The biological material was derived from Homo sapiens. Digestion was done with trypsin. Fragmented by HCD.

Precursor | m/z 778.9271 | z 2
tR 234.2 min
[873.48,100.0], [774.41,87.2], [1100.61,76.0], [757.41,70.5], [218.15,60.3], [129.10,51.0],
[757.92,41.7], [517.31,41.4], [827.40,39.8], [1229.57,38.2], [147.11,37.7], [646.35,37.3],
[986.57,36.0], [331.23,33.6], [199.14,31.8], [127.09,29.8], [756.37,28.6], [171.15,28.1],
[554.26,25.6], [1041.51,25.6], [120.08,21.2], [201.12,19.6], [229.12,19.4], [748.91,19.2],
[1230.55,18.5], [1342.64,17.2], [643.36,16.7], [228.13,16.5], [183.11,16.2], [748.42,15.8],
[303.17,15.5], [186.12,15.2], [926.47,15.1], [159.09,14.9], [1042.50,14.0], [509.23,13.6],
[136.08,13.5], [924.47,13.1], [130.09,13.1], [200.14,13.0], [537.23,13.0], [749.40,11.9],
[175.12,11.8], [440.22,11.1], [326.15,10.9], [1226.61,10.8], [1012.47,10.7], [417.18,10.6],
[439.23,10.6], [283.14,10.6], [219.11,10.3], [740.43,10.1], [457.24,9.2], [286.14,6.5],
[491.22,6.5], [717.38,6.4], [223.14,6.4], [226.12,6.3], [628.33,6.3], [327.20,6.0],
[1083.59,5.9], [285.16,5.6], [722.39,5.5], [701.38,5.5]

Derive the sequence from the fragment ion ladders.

With m/z 778.9271 and charge 2+, the precursor has a neutral mass of 1555.840 Da.

In the y series, reading runs from the C-terminus and begins at water plus a proton (19.018):
y1 147.11: +128.09 = K
y2 218.15: +71.04 = A
y3 331.23: +113.08 = L/I
y4 517.31: +186.08 = W
y5 646.35: +129.04 = E
y6 774.41: +128.06 = Q
y7 873.48: +99.07 = V
y8 986.57: +113.09 = L/I
y9 1100.61: +114.04 = N
Whole peptide (MH+) minus the last y ion: 456.24 = a gap (residues unknown)

For the b series, read from the N-terminus and start from a proton (1.007):
b 457.24: +456.23 = a gap (residues unknown)
b 1226.61: +769.37 = a gap (residues unknown)
The whole peptide (MH+ - H2O) lies 312.23 above the last b ion, matching a gap (residues unknown)

From these steps alone: {456.23}NLVQEWLAK. Mass does not tell L from I, so L stands for either.

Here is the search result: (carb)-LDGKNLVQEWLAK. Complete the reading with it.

456.23 = (carb)-LDGK (calculated 456.233)
The peptide's calculated mass is 1555.836 Da.

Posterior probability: 98%
Fragment matches: 129.10 (a1), 130.09 (y1-NH3), 147.11 (y1), 159.09 (imm(W)), 186.12 (int. GK), 200.14 (y2-H2O), 201.12 (y2-NH3), 218.15 (y2), 228.13 (int. NL), 327.20 (int. NLV), 331.23 (y3), 439.23 (b4-H2O), 440.22 (b4-NH3), 457.24 (b4), 517.31 (y4), 554.26 (b5-NH3), 643.36 (y11(2+)), 646.35 (y5), 774.41 (y6), 873.48 (y7), 986.57 (y8), 1083.59 (y9-NH3), 1100.61 (y9), 1226.61 (b10)